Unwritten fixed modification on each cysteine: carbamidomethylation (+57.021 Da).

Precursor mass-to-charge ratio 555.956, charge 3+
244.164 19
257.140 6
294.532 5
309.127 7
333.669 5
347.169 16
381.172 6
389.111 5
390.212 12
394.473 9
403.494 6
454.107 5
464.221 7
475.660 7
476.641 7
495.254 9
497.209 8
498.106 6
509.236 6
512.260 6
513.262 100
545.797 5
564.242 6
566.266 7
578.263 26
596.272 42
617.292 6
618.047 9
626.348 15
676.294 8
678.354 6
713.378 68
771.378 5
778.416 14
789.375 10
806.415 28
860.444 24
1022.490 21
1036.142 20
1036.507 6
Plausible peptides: {"VTGHNSPLFSLPGDPK": "90%"}
PTMs: none
Formula: C75H116N20O23
Explained intensity: 72%
Bond coverage: 8 of 15
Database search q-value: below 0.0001
Stretches of unproven order: V1-N5, P12-D14, P15-K16
Matched peaks:
y2: 244.164
y5(2+): 257.140
int(GHN): 309.127
b7(2+): 347.169
y5-18: 495.254
b5: 509.236
y5: 513.262
b6-18: 578.263
b6: 596.272
y6: 626.348
b7-17: 676.294
y7: 713.378
a8: 778.416
b8-17: 789.375
b8: 806.415
y8: 860.444
b10-18: 1022.490

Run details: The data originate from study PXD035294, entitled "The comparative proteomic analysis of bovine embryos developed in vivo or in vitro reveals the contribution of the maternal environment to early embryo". In terms of species, the sample is from Bos taurus. Proteins were proteolysed with trypsin. The experiment used timsTOF as its mass spectrometer.